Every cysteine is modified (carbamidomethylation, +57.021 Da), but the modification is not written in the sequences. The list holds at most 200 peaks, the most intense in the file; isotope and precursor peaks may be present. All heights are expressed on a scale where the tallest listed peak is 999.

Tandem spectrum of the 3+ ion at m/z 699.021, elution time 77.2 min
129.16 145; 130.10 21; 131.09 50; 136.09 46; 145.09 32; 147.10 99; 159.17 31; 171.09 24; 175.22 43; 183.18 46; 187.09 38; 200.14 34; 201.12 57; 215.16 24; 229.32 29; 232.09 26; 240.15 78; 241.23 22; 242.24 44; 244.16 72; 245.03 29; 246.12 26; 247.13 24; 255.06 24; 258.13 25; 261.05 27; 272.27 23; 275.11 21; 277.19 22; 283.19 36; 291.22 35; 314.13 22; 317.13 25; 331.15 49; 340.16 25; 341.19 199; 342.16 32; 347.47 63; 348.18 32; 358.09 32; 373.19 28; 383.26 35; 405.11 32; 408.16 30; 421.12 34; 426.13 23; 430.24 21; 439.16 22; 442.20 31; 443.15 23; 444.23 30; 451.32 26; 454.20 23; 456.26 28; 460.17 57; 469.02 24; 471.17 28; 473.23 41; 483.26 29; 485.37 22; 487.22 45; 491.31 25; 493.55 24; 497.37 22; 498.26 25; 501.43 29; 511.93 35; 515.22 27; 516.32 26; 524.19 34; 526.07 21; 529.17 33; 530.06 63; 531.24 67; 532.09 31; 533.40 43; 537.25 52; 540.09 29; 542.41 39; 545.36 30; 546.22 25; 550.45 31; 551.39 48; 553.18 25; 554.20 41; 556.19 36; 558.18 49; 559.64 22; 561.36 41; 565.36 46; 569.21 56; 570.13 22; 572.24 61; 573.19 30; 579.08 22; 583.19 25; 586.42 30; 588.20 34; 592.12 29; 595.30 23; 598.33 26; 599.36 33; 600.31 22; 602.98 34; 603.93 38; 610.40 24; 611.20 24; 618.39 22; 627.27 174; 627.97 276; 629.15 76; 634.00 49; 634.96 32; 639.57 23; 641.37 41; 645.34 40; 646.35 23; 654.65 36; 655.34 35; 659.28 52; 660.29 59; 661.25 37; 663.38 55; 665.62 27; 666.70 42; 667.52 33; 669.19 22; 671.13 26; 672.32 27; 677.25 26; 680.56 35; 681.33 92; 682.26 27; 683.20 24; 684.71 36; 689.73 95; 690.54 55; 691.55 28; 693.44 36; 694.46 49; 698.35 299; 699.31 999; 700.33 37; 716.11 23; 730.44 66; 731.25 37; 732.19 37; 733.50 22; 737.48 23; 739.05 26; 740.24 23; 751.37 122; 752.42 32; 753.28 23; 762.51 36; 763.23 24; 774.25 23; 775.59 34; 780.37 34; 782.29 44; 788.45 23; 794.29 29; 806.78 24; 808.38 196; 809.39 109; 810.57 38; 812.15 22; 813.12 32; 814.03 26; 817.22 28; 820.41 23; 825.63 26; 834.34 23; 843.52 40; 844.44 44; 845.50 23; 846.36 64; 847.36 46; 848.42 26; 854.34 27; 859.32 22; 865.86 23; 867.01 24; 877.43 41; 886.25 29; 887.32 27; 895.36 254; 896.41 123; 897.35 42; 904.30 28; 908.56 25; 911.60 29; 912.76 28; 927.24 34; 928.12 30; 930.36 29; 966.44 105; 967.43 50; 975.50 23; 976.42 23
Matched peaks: 232.09 (y2) | 331.15 (y3) | 460.17 (y4) | 531.24 (y5) | 751.37 (y7) | 808.38 (y8) | 895.36 (y9) | 966.44 (y10) | 762.51 (y15(2+)) | 200.14 (b2) | 358.09 (b4) | 471.17 (b5) | 572.24 (b6) | 341.19 (b4-NH3) | 136.09 (imm Y) | 532.09 (y5 13C) | 573.19 (b6 13C) | 752.42 (y7 13C) | 809.39 (y8 13C) | 896.41 (y9 13C) | 967.43 (y10 13C)
Candidate: AKTGLTPLM[Oxidation]EAASGGYAEVGR
Est. probability: 0.99
Modifications: oxidation on M9
Explained intensity: 18%
Backbone bonds with an ion: 12 of 20
Neutral mass: 2094.041 Da
Residues whose order the peaks leave open: A1-K2, T3-G4, P7-A11, G15-Y16, G20-R21

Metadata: The material is from Mus musculus. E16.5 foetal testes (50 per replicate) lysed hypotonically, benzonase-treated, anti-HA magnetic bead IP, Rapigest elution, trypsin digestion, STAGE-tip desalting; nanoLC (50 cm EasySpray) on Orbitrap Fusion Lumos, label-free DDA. Sample conditions: material: foetal testis; time: embryonic day 16.5; genotype: wild type; treatment: benzonase; extract: anti-HA immunoprecipitation. The enzyme used for digestion was trypsin. Which instrument and fragmentation? Orbitrap Fusion Lumos and HCD. Expect fragment mass errors of up to 0.5 m/z.